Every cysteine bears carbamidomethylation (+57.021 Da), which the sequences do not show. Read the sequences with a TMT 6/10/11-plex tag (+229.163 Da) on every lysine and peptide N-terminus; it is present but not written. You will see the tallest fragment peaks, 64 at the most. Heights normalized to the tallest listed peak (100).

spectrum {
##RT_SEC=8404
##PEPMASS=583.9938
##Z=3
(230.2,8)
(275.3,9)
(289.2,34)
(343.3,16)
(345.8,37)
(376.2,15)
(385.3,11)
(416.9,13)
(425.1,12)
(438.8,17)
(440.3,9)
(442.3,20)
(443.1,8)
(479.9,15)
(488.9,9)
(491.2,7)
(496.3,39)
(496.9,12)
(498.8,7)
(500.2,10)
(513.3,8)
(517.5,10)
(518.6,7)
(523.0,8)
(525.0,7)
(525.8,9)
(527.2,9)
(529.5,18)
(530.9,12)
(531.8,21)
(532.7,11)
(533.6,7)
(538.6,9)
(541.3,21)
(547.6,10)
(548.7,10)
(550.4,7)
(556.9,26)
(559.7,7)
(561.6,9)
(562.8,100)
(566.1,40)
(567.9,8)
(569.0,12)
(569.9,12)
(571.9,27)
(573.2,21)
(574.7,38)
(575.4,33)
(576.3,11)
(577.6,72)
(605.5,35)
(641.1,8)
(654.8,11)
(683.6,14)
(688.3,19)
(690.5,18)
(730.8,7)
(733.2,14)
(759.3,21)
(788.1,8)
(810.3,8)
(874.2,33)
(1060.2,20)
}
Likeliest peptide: LPHLWDAM(+15.99)VGPLR
Estimated probability: 99%
Elemental formula: C78[13C]4H129N20[15N]O19S | Calculated monoisotopic mass: 1748.9599 Da | Share of listed intensity explained: 36% | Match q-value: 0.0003 | Protein's organism: Homo sapiens | Measured neutral mass: 1748.960 Da | Order not fixed by the main ion series: P11-R13
Explained peaks:
385.3: y3
442.3: y4
541.3: y5
688.3: y6
759.3: y7
874.2: y8
530.9: y9²⁺
343.3: b1
440.3: b2
289.2: b3²⁺
690.5: b4
345.8: b4²⁺
438.8: b5²⁺
496.3: b6²⁺
531.8: b7²⁺
605.5: b8²⁺
654.8: b9²⁺
683.6: b10²⁺
523.0: b7-H2O²⁺
443.1: y4 isotope

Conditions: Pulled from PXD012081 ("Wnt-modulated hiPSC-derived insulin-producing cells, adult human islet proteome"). Taxonomy: Homo sapiens. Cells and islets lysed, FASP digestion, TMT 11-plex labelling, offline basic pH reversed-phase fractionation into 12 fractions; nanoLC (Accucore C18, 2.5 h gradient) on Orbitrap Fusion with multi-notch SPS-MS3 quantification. Recorded for this sample: run type: fraction series; material: hiPSC-derived pancreatic endocrine cells and adult pancreatic islets (mixed in TMT pool); extract: basic pH reversed-phase peptide fraction. enzyme=trypsin. Mass spectrometer: Orbitrap Fusion. Fragmentation method: CID. Fragment tolerance: 0.5 m/z.